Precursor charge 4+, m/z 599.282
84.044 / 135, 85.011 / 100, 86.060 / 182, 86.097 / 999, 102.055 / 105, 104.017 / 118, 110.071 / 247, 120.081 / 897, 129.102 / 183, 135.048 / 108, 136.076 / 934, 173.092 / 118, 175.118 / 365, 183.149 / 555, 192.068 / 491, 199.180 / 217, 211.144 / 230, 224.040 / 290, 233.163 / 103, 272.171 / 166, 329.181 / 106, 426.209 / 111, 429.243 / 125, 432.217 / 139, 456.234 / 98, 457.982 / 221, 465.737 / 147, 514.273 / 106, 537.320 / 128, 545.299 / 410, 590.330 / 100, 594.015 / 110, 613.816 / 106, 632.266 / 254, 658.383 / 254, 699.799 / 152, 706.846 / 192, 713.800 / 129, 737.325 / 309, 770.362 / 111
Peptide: RAQDEHPQEDGYYFLLQER
Certainty: 90%
Formula: C105H152N30O35
Calculated monoisotopic mass: 2393.1036 Da
Matched intensity: 53%
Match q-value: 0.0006
Precursor neutral mass: 2393.099 Da
Identified fragments: 175.118: y1 | 432.217: y3 | 545.299: y4 | 658.383: y5 | 737.325: b6 | 632.266: b11++ | 713.800: b12++ | 84.044: imm E-H2O | 86.097: imm L/I | 102.055: imm E | 110.071: imm H | 120.081: imm F | 136.076: imm Y

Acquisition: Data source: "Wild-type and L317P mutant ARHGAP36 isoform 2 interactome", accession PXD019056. Derived from Mus musculus. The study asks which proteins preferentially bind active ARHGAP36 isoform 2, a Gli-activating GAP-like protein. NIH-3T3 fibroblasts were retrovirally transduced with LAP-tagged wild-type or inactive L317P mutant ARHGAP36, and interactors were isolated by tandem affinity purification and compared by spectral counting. Experimental condition: strain: NIH-3T3; material: fibroblast cells; treatment: retroviral transduction of ARHGAP36-LAP; time: 24 hours after transduction; medium: DMEM with 10% calf serum; extract: LAP tandem affinity purification (anti-GFP and S-protein beads), on-bead digest. Proteolysis was carried out with trypsin.